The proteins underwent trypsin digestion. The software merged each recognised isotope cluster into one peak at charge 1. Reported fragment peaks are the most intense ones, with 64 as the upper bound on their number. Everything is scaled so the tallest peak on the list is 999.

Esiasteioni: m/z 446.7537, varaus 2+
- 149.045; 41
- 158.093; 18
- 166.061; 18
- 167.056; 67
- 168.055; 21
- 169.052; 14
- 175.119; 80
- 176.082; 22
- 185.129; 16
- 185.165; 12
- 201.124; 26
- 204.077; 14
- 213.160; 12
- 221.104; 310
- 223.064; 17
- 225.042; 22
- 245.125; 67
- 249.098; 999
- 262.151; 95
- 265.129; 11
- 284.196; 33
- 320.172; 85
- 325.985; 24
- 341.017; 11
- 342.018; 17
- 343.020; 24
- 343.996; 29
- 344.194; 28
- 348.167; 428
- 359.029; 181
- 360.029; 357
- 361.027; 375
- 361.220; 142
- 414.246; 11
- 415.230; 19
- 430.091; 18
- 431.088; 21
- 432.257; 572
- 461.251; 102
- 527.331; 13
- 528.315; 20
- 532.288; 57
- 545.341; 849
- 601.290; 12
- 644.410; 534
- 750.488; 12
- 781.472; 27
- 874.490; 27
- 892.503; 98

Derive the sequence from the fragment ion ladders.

The precursor at m/z 446.7537, charge 2+, has a neutral mass of 891.493 Da.

The y ions, taken from the C-terminus, build up from water plus a proton (19.018):
y1 175.119: +156.101 = R
y2 262.151: +87.032 = S
y3 361.220: +99.069 = V
y4 432.257: +71.037 = A
y5 545.341: +113.084 = L/I
y6 644.410: +99.069 = V
y7 781.472: +137.062 = H
Last y ion to whole peptide (MH+): 111.03 = a gap of unknown composition

b-ion ladder, read starting at the N-terminus, from a single proton (1.007):
b2 249.098: +248.091 = maybe M(+15.99) + T; order not shown
b3 348.167: +99.069 = V
b4 461.251: +113.084 = L/I
b5 532.288: +71.037 = A
Last b ion to MH+ minus water: 342.20 = a gap of unknown composition

Partial sequence: [gap 111.03]HVLAVSR. L stands for leucine or isoleucine, which have the same mass.

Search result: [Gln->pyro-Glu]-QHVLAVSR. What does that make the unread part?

111.03: [Gln->pyro-Glu]-Q, 111.032 by calculation
Whole peptide: calculated 891.493 Da, measured 891.493.

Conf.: secure
Explained peaks:
ion	m/z
y1	175.12
y2	262.15
y3	361.22
y4	432.26
y5	545.34
y6	644.41
y7	781.47
b2	249.10
b3	348.17
b4	461.25
b5	532.29
y1-NH3	158.09
y2-NH3	245.13
y3-NH3	344.19
y4-H2O	414.25
y4-NH3	415.23
y5-H2O	527.33
y5-NH3	528.32
a2	221.10
a3	320.17
parent	892.50
LA internal	185.13
VL-CO internal	185.17
VL internal	213.16
VLA internal	284.20